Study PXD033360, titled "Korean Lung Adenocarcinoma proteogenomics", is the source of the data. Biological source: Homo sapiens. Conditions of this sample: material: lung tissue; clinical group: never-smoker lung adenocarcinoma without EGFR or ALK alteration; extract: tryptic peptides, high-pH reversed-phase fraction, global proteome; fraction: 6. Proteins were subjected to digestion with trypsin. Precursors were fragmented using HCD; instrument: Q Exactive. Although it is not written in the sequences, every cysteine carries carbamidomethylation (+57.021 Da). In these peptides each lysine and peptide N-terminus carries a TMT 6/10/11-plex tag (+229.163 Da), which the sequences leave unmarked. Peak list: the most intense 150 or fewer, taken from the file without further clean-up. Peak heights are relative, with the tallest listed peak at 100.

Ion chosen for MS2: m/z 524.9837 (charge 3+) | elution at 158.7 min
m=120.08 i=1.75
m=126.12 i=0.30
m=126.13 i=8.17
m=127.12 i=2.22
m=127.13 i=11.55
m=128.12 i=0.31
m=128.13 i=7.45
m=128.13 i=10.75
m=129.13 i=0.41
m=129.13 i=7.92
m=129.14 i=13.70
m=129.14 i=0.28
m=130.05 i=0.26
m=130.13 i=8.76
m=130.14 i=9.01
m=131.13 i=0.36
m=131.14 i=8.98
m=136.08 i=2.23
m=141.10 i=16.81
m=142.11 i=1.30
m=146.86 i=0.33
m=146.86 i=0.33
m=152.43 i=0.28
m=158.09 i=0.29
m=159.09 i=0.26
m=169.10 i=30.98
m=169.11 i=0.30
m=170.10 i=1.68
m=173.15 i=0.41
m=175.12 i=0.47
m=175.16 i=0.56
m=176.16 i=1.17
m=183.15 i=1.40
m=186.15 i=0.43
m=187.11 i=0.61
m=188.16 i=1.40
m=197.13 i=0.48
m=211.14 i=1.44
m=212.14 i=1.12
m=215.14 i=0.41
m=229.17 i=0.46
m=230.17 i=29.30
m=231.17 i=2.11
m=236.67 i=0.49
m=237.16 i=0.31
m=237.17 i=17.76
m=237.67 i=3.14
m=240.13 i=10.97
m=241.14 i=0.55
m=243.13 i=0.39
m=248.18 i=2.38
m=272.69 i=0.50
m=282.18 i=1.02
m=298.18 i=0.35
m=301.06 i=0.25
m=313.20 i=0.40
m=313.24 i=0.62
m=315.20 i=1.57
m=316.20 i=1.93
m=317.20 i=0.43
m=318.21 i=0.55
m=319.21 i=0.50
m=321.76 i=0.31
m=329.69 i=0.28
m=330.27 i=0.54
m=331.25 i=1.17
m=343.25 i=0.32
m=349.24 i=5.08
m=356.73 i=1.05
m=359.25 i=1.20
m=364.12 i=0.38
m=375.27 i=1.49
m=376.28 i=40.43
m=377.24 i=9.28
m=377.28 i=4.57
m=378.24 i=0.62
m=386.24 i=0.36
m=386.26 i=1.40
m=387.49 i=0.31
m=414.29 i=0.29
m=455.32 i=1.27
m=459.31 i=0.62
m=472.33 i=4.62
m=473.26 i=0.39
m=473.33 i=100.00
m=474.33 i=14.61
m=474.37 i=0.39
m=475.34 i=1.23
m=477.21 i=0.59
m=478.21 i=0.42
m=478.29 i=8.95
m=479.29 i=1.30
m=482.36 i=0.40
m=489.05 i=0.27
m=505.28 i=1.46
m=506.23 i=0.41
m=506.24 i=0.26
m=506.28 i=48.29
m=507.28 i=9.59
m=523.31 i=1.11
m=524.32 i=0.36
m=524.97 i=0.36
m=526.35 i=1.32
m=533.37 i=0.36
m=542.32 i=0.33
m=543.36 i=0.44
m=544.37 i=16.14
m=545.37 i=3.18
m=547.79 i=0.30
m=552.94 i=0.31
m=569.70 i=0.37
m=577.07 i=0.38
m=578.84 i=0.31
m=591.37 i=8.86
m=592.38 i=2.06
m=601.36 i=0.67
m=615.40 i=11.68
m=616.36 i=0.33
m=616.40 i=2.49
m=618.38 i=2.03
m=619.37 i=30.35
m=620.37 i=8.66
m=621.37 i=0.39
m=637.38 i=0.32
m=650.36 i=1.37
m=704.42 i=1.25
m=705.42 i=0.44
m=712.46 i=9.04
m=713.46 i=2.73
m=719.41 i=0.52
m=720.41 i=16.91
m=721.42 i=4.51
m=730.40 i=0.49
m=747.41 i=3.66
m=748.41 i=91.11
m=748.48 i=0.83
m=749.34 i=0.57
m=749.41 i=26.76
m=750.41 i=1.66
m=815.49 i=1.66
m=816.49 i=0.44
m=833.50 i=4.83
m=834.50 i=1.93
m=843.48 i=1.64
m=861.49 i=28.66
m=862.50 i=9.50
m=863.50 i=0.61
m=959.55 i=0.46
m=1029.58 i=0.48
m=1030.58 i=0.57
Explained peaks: 120.08 imm F; 126.12 reporter ion; 126.13 reporter ion; 127.12 reporter ion; 127.13 reporter ion; 128.12 reporter ion; 128.13 reporter ion; 128.13 reporter ion; 129.13 reporter ion; 129.13 reporter ion; 129.14 reporter ion; 129.14 reporter ion; 130.13 reporter ion; 130.14 reporter ion; 131.13 reporter ion; 131.14 reporter ion; 141.10 PA-CO internal; 142.11 PA-CO internal iso1; 169.10 PA internal; 170.10 PA internal iso1; 183.15 LP-CO internal; 211.14 LP internal; 215.14 EI-CO internal; 230.17 whole tag; 231.17 whole tag iso1; 237.17 y2²⁺; 237.67 y2²⁺ iso1; 240.13 PAA internal; 241.14 PAA internal iso1; 243.13 EI internal; 272.69 y3²⁺; 282.18 LPA internal; 349.24 a1; 356.73 y5²⁺; 359.25 y1-NH3; 376.28 y1; 377.24 b1; 377.28 y1 iso1; 378.24 b1 iso1; 455.32 y2-H2O; 473.33 y2; 474.33 y2 iso1; 475.34 y2 iso2; 478.29 a2; 479.29 a2 iso1; 506.28 b2; 507.28 b2 iso1; 526.35 y3-H2O; 544.37 y3; 545.37 y3 iso1; 591.37 a3; 592.38 a3 iso1; 601.36 b3-H2O; 615.40 y4; 616.40 y4 iso1; 619.37 b3; 620.37 b3 iso1; 621.37 b3 iso2; 712.46 y5; 713.46 y5 iso1; 720.41 a4; 721.42 a4 iso1; 730.40 b4-H2O; 748.41 b4; 749.41 b4 iso1; 750.41 b4 iso2; 833.50 a5; 834.50 a5 iso1; 843.48 b5-H2O; 861.49 b5; 862.50 b5 iso1; 863.50 b5 iso2; 1029.58 b7; 1030.58 b7 iso1
Putative IDs:
#1 FEIELPAAPK (prob. 0.99)
PTMs: only the fixed ones
Formula: C69[13C]8H123N13[15N]2O19
Monoisotopic mass: 1571.9329 Da
Cleavages seen: 9 of 9
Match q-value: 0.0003
Precursor neutral mass: 1571.929 Da